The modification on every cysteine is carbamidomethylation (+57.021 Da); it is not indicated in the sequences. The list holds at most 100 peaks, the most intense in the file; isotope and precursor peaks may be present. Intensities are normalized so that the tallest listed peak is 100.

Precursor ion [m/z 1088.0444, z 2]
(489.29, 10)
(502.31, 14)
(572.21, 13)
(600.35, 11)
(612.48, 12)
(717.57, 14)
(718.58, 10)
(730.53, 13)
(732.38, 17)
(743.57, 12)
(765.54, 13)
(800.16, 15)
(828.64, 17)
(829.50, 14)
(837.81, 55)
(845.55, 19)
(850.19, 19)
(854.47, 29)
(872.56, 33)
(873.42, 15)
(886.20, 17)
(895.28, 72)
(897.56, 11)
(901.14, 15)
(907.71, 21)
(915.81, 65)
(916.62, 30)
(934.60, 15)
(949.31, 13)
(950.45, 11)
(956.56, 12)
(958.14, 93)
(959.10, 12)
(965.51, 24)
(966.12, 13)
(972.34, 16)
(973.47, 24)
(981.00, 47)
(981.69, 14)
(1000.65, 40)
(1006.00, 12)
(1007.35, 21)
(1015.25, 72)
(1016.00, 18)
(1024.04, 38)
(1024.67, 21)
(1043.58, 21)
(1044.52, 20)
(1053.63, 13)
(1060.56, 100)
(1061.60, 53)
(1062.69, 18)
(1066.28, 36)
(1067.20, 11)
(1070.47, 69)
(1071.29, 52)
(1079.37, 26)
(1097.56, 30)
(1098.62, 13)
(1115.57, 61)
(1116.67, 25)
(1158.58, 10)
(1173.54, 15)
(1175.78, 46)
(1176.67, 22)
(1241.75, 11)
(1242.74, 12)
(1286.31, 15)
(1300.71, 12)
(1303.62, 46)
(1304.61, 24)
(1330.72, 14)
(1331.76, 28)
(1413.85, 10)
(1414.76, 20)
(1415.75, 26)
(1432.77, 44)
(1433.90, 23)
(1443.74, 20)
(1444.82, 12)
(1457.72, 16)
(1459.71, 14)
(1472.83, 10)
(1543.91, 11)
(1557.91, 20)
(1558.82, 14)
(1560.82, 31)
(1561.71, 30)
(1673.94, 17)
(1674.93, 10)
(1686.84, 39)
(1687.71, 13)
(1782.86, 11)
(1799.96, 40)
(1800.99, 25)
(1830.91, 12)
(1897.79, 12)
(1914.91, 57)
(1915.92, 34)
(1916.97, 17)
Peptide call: TLGDDIKEKDSQLNEIDNK
Posterior probability: 0.99
Alternative assignments: none found
Mods: none
Calculated monoisotopic mass: 2174.0703 Da
Matched intensity: 57%
From protein: Serine--tRNA ligase (serS, A6QD48)
Ion assignments: y4+ at 489.29, b5+ at 502.31, y5-H2O+ at 600.35, y6+ at 732.38, b7+ at 743.57, y14++ at 837.81, y7+ at 845.55, b8-H2O+ at 854.47, b8+ at 872.56, b8+ isotope at 873.42, y15++ at 895.28, b17++ at 958.14, y8+ at 973.47, y17++ at 981.00, b9+ at 1000.65, b18++ at 1015.25, y9+ at 1060.56, y9+ isotope at 1061.60, b10-H2O+ at 1097.56, b10-H2O+ isotope at 1098.62, b10+ at 1115.57, b10+ isotope at 1116.67, y10-NH3+ at 1158.58, y11+ at 1303.62, y11+ isotope at 1304.61, b12+ at 1330.72, y12-H2O+ at 1414.76, a13+ or y12-NH3+ at 1415.75, y12+ at 1432.77, y12+ isotope at 1433.90, b13+ at 1443.74, b13+ isotope at 1444.82, b14+ at 1557.91, b14+ isotope at 1558.82, y13+ at 1560.82, y13+ isotope at 1561.71, y14+ at 1673.94, y14+ isotope at 1674.93, b15+ at 1686.84, b15+ isotope at 1687.71, b16-NH3+ at 1782.86, b16+ at 1799.96, b16+ isotope at 1800.99, b17+ at 1914.91, b17+ isotope at 1915.92

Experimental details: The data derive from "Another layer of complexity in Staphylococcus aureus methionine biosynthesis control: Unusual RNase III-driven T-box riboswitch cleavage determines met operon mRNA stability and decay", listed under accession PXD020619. The sample derives from Staphylococcus aureus subsp. aureus str. Newman. Sample details: strain: Newman; material: cells; medium: chemically defined medium without methionine; treatment: methionine addition after methionine deprivation; dose: 10 mM methionine; time: 60 min after methionine addition; method: Orbitrap Elite, label-free. Proteins were digested with trypsin. Fragmentation was done with CID. Fragment m/z values are accurate only to about 0.5.